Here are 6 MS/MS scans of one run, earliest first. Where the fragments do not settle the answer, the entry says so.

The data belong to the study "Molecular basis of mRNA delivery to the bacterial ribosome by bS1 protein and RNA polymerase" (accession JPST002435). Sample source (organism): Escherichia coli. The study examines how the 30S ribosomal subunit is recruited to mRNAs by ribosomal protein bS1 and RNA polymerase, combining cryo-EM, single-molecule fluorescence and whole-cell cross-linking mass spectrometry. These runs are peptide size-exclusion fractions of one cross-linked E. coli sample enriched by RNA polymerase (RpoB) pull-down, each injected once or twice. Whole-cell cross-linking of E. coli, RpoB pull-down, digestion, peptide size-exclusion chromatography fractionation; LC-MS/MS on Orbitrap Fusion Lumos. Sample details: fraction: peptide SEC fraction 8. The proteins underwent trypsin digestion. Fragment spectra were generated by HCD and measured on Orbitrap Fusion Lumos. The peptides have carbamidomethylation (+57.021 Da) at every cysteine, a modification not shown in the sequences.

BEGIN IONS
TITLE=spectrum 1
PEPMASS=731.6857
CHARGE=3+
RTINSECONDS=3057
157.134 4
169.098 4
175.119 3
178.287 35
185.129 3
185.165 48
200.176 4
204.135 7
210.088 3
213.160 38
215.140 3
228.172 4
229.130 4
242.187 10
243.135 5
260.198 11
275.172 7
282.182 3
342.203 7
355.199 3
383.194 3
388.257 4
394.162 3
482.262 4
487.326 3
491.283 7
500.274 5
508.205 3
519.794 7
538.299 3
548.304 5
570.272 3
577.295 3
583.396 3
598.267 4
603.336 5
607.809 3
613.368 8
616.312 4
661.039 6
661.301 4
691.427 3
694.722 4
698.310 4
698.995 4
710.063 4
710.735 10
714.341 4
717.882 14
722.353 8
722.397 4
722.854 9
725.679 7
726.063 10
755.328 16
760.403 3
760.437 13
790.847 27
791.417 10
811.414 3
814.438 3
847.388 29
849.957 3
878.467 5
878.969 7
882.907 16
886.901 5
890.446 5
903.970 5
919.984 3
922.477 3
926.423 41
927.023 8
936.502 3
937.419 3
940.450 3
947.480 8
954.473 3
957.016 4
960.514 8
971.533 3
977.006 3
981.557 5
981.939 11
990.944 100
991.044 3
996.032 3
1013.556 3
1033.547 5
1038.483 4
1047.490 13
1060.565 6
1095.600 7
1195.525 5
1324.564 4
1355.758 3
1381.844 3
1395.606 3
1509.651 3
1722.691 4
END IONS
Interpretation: VLESAIANAEHN[-17.0265]DGADIDDLK
Match probability: 65%
Next best: none of these, probability 35%
Assignments:
- y2 +LK, 260.198
- y5 +IDD, 603.336
- y11, 1195.525
- y11++, 598.267
- y12 +E, 1324.564
- y13 +A, 1395.606
- y13++, 698.310
- y14 +N, 1509.651
- y14++, 755.328
- y15++ +A, 790.847
- y16++ +I, 847.388
- y17++ +A, 882.907
- y18++ +S, 926.423
- y19++ +E, 990.944
- y20++ +L, 1047.490
- b2 +VL, 213.160
- b3 +E, 342.203
- b5 +SA, 500.274
- y2-H2O, 242.187
- y19-H2O++, 981.939
- y20-H2O++, 1038.483
- b5-H2O, 482.262
- a2, 185.165
- precursor-H2O+++, 725.679
- internal-AI-CO, 157.134
- internal-AI, 185.129
- internal-LE-CO, 215.140
- internal-LE, 243.135

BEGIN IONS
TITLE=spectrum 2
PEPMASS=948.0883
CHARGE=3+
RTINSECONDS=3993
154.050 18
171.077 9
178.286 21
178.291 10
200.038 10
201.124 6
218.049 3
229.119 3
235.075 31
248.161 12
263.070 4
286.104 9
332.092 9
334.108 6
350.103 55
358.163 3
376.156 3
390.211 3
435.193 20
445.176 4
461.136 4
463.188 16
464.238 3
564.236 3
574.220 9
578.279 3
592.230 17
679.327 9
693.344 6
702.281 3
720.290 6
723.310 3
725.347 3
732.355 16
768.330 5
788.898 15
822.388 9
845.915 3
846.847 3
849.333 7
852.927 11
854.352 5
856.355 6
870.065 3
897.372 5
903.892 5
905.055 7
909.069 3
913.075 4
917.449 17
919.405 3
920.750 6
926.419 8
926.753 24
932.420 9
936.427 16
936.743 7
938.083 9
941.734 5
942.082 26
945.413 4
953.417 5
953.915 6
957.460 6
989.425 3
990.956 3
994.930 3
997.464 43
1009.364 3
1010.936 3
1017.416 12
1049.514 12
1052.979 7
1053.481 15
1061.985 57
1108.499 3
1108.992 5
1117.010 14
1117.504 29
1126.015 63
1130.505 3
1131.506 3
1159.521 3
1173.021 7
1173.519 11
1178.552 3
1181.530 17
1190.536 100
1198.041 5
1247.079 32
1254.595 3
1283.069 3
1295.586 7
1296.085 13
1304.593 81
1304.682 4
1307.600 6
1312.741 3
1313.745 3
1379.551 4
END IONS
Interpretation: no peptide assigned

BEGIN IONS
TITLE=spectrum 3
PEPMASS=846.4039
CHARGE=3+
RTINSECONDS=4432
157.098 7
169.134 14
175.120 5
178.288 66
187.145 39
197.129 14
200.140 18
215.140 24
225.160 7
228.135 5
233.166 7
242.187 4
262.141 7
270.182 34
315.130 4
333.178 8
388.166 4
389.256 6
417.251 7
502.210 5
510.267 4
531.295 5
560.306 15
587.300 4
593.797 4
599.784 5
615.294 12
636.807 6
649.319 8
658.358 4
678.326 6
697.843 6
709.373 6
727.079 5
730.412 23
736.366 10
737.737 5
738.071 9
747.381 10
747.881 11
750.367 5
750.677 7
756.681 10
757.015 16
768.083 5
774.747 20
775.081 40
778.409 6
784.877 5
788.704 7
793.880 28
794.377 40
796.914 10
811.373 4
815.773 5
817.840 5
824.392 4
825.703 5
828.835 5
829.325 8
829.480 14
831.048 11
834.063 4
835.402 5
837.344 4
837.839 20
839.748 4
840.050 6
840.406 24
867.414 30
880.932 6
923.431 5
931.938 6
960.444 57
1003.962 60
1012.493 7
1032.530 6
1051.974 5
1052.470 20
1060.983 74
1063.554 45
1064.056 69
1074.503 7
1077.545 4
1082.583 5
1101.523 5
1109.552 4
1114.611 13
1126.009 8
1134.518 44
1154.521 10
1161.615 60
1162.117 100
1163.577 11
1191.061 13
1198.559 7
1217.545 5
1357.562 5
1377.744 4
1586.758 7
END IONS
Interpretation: GVLFNSGEFN[+0.9840]GLDHEAAFNAIADK
Match probability: 98%
Elemental formula: C113H165N29O38; Protein: Leucine--tRNA ligase (leuS, Q8XBN8)
Assignments:
- y2 +DK, 262.141
- y3 +A, 333.178
- y7, 778.409
- y11++, 593.797
- y14++ +GLD, 736.366
- y15 +N[+0.9840], 1586.758
- y15++, 793.880
- y16++ +F, 867.414
- y17++ +E, 931.938
- y18++ +G, 960.444
- y19++ +S, 1003.962
- y20++ +N, 1060.983
- y21++ +F, 1134.518
- y21+++, 756.681
- y22++ +L, 1191.061
- y22+++, 794.377
- b2 +GV, 157.098
- b3 +L, 270.182
- b4 +F, 417.251
- b5 +N, 531.295
- y15-H2O++, 784.877
- y20-H2O++, 1051.974
- y20-NH3++, 1052.470
- y21-NH3++, 1126.009
- a3, 242.187
- a4, 389.256
- precursor-H2O+++, 840.406
- y21+++ isotope, 757.015

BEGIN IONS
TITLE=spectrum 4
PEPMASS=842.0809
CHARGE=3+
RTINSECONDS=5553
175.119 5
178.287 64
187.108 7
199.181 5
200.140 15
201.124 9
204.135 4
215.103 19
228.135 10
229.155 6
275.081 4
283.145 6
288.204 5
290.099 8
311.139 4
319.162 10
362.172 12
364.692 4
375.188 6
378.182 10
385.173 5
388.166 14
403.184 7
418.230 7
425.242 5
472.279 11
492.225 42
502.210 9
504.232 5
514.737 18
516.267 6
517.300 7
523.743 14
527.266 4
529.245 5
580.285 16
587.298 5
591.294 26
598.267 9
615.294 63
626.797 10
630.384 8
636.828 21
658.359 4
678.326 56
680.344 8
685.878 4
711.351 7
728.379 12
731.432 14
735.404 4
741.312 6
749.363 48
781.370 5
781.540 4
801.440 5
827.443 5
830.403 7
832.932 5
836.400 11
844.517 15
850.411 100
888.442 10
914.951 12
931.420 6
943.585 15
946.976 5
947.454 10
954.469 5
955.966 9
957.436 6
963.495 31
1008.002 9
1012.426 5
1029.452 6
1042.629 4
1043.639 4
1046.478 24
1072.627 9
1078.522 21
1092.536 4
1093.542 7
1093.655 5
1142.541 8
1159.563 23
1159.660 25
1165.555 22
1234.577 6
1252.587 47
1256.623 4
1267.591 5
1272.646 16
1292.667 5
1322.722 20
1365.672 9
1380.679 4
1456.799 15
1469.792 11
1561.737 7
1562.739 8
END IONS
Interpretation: NLCNILCSALLSSDITASVNCAK
Match probability: 75%
Next best: none of these, probability 25%
Assignments:
- y3 +CAK, 378.182
- y4 +N, 492.225
- y5 +V, 591.294
- y6 +S, 678.326
- y7 +A, 749.363
- y7++, 375.188
- y8 +T, 850.411
- y9 +I, 963.495
- y10 +D, 1078.522
- y11 +S, 1165.555
- y12 +S, 1252.587
- y12++, 626.797
- y13 +L, 1365.672
- b2 +NL, 228.135
- b3 +C, 388.166
- b4 +N, 502.210
- b5 +I, 615.294
- b6 +L, 728.379
- b9 +CSA, 1046.478
- b10 +L, 1159.563
- b11 +L, 1272.646
- b14 +SSD, 1561.737
- y2-NH3, 201.124
- y12-H2O, 1234.577
- b5-NH3, 598.267
- b6-NH3, 711.351
- b8-H2O, 957.436
- b9-NH3, 1029.452
- b10-NH3, 1142.541
- a2, 200.140
- a5, 587.298
- precursor-NH3+++, 836.400
- internal-SV, 187.108
- internal-CN, 275.081
- internal-SSD, 290.099
- internal-LSSD, 403.184
- b14 isotope, 1562.739

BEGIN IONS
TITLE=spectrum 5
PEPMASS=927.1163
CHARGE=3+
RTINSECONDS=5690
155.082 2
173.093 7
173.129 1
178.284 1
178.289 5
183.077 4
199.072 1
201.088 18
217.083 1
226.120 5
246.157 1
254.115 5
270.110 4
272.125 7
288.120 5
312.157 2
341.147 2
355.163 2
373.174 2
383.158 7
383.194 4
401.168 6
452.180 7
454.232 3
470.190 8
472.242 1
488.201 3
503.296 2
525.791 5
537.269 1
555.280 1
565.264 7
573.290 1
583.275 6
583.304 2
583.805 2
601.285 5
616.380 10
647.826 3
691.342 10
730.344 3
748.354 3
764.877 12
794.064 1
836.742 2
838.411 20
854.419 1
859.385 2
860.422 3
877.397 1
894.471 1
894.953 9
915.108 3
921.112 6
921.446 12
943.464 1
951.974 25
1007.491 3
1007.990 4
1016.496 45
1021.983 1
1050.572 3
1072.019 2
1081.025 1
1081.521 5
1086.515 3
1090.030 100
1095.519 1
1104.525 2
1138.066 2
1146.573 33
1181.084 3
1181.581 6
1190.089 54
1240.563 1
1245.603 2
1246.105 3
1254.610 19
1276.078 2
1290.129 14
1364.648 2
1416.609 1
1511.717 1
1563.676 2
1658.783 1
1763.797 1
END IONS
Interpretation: EAAESLFENLFFSEDRYDLSAVGR[+14.0157]
Match probability: 85%
Next best: none of these, probability 15%
Elemental formula: C124H183N31O42; Protein: DNA-directed RNA polymerase subunit beta (rpoB, P0A8V4)
Assignments:
- y2 +GR[+14.0157], 246.157
- y5 +SAV, 503.296
- y6 +L, 616.380
- y8 +YD, 894.471
- y9 +R, 1050.572
- y9++, 525.791
- y10++ +D, 583.304
- y11++ +E, 647.826
- y12++ +S, 691.342
- y13++ +F, 764.877
- y14++ +F, 838.411
- y15++ +L, 894.953
- y16++ +N, 951.974
- y17++ +E, 1016.496
- y18++ +F, 1090.030
- y19++ +L, 1146.573
- y20++ +S, 1190.089
- y21++ +E, 1254.610
- y21+++, 836.742
- y22++ +A, 1290.129
- y22+++, 860.422
- b2 +EA, 201.088
- b3 +A, 272.125
- b4 +E, 401.168
- b5 +S, 488.201
- b6 +L, 601.285
- b7 +F, 748.354
- b8 +E, 877.397
- b10 +NL, 1104.525
- y12-NH3, 1364.648
- y13-NH3, 1511.717
- y14-NH3, 1658.783
- y16-NH3++, 943.464
- y17-H2O++, 1007.491
- y17-NH3++, 1007.990
- y18-H2O++, 1081.025
- y18-NH3++, 1081.521
- y19-NH3++, 1138.066
- y20-H2O++, 1181.084
- y20-NH3++, 1181.581
- y21-H2O++, 1245.603
- y21-NH3++, 1246.105
- b2-H2O, 183.077
- b3-H2O, 254.115
- b4-H2O, 383.158
- b5-H2O, 470.190
- b6-H2O, 583.275
- b7-H2O, 730.344
- b8-H2O, 859.385
- b10-H2O, 1086.515
- a2, 173.093
- a4, 373.174
- a6, 573.290
- precursor-H2O+++, 921.112
- precursor-NH3+++, 921.446
- internal-ES-H2O, 199.072
- internal-ES, 217.083
- internal-AES-H2O, 270.110
- internal-AES, 288.120
- y10++ isotope, 583.805

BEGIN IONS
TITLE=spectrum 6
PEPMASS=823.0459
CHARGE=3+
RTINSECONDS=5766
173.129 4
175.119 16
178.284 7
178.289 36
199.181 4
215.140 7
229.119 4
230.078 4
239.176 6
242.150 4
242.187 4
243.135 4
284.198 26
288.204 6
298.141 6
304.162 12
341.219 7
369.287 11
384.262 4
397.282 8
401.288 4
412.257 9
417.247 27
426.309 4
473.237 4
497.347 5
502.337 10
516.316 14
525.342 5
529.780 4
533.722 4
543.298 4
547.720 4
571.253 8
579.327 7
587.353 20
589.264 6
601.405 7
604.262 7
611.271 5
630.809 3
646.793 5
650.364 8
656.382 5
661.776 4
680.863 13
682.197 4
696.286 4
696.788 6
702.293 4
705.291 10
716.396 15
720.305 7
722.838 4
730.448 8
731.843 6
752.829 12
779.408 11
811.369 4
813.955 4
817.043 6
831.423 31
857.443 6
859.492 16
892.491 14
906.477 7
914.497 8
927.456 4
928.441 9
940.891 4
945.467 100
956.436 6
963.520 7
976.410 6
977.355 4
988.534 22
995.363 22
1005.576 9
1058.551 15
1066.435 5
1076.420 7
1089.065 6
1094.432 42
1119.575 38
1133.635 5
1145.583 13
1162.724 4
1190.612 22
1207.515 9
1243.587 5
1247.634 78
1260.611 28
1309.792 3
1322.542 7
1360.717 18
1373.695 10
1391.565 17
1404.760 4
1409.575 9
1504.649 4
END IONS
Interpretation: ELAGW[+31.9898]MCDVLDSINDEAVIER
Match probability: 85%
Next best: none of these, probability 15%
Elemental formula: C103H163N27O39S2; Protein: Serine hydroxymethyltransferase (glyA, Q8XA55)
Assignments:
- y1 +R, 175.119
- y2 +E, 304.162
- y3 +I, 417.247
- y4 +V, 516.316
- y5 +A, 587.353
- y6 +E, 716.396
- y7 +D, 831.423
- y8 +N, 945.467
- y8++, 473.237
- y9 +I, 1058.551
- y9++, 529.780
- y10 +S, 1145.583
- y11 +D, 1260.611
- y11++, 630.809
- y12 +L, 1373.695
- b2 +EL, 243.135
- b5 +AGW[+31.9898], 589.264
- b6 +M, 720.305
- b8 +CD, 995.363
- b9 +V, 1094.432
- b10 +L, 1207.515
- b11 +D, 1322.542
- b12 +S, 1409.575
- y8-H2O, 927.456
- y8-NH3, 928.441
- y11-NH3, 1243.587
- b5-H2O, 571.253
- b6-H2O, 702.293
- b8-H2O, 977.355
- b9-H2O, 1076.420
- b12-H2O, 1391.565
- b13-H2O, 1504.649
- a2, 215.140
- a9, 1066.435
- precursor-H2O+++, 817.043
- internal-LD, 229.119
- internal-ND, 230.078
- internal-LAG, 242.150
- internal-AVI, 284.198